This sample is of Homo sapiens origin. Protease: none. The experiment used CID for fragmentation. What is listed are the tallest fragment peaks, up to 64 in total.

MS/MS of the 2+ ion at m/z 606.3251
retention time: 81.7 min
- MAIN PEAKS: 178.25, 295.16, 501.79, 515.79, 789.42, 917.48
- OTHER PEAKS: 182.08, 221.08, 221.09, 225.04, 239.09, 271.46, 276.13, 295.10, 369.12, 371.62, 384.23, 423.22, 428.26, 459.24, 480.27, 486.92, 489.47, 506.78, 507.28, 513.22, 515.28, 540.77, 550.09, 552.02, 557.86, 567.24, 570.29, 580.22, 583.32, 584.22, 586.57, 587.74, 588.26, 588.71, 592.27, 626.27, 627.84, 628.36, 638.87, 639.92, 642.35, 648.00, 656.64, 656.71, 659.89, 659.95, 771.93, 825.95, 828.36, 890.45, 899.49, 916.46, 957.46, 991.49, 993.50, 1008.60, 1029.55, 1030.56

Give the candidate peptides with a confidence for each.
ASLRDVFQLY
Probability: 0.99

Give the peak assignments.
  182.08 y1
  276.13 internal FQ
  295.16 y2
  423.22 y3
  428.26 b4
  459.24 b8²⁺
  506.78 b9-H2O²⁺
  507.28 b9-H2O²⁺ 13C
  515.79 b9²⁺
  570.29 y4
  642.35 b6
  789.42 b7
  917.48 b8
  1030.56 b9

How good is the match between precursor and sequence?
The calculated m/z comes out at 606.3246, for an error of +0.8 ppm.

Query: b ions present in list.
b4, b6, b7, b8 and b9.

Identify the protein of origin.
GATOR1 complex protein NPRL2 (NPRL2, Q8WTW4), residues 276 to 285.